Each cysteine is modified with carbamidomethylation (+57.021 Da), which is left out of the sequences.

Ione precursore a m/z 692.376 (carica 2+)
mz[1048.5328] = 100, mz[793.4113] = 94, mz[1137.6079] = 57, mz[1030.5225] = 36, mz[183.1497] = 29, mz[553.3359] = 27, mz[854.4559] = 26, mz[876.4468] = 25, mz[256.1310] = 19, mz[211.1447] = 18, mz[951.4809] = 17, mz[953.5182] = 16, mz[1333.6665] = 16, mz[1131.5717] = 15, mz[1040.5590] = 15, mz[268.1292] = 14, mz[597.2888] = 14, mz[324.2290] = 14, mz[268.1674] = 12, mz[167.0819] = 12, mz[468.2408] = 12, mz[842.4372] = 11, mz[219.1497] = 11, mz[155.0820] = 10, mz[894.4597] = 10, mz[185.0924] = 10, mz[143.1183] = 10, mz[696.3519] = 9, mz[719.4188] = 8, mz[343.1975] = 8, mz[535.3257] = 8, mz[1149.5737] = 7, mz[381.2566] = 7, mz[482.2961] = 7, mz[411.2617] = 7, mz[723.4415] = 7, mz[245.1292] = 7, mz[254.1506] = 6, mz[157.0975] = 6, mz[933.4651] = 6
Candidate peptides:
1) FVPSVGQYLAFR [0.90]
Modifications: none; Chemical formula: C67H98N16O16; Calculated mass: 1382.7347 Da; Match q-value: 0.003; Taxon: Sordaria macrospora; Order not shown by the fragments: F1-V2, G6-R12
Annotated peaks: y7 = 854.4559, y8 = 953.5182, y9 = 1040.5590, y10 = 1137.6079, a2 = 219.1497

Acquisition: Sample from Sordaria macrospora. Proteolysis was carried out with trypsin. The instrument in this experiment was Q Exactive HF. The software merged each recognised isotope cluster into one peak at charge 1.